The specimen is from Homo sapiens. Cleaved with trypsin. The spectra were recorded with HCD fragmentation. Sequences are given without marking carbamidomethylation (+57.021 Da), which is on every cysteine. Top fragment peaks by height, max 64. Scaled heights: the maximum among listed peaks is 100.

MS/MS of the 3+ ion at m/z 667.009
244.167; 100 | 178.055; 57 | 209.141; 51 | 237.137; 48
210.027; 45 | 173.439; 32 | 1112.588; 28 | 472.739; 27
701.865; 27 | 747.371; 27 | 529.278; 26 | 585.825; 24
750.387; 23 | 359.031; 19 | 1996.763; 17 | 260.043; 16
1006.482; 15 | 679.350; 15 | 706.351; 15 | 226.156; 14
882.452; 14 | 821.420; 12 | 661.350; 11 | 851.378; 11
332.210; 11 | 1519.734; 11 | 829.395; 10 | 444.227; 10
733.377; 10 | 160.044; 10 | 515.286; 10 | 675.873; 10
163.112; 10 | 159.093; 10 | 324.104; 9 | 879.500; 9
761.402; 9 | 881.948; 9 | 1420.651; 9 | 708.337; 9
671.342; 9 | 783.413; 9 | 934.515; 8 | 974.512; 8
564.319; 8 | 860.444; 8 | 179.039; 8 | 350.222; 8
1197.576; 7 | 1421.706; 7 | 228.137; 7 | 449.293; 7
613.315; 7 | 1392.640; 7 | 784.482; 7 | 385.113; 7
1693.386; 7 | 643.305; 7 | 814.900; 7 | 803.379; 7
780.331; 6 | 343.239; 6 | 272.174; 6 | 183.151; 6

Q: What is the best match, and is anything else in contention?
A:
  HVLVDDAHGLLYCYVPK (confidence 99%)

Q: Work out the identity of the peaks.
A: 244.17 = y2, 209.14 = a2, 237.14 = b2, 1112.59 = y9, 472.74 = b9++, 747.37 = b13++, 529.28 = b10++, 585.83 = b11++, 750.39 = b7, 679.35 = b6, 226.16 = y2-H2O, 882.45 = y15++ iso1, 661.35 = prec-NH3+++, 332.21 = b3-H2O, 829.40 = y6, 444.23 = b8++, 324.10 = int(YC), 881.95 = y15++, 564.32 = b5, 350.22 = b3, 449.29 = b4, 343.24 = y3